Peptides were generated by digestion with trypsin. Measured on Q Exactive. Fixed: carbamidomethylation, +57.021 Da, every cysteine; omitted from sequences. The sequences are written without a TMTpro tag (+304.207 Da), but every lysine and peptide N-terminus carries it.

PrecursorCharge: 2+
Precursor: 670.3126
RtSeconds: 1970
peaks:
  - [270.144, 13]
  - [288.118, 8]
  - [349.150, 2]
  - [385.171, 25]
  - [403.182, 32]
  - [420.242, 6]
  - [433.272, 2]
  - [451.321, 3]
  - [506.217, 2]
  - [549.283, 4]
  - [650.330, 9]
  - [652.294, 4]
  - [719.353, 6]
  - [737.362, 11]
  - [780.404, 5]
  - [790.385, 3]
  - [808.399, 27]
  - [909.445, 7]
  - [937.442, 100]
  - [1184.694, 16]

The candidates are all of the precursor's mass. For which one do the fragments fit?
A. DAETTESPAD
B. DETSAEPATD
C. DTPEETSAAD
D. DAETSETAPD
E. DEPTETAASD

Answer: B
b and y ions matched: 1 for A, 7 for B, 1 for C, 4 for D and 2 for E.

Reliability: near certain, 99%
Assigned peaks: 403.182 y4; 420.242 b1; 549.283 b2; 650.330 b3; 737.362 b4; 808.399 b5; 937.442 b6; 288.118 y3-18; 385.171 y4-18; 719.353 b4-18; 790.385 b5-18; 780.404 a5; 909.445 a6; 270.144 PAT internal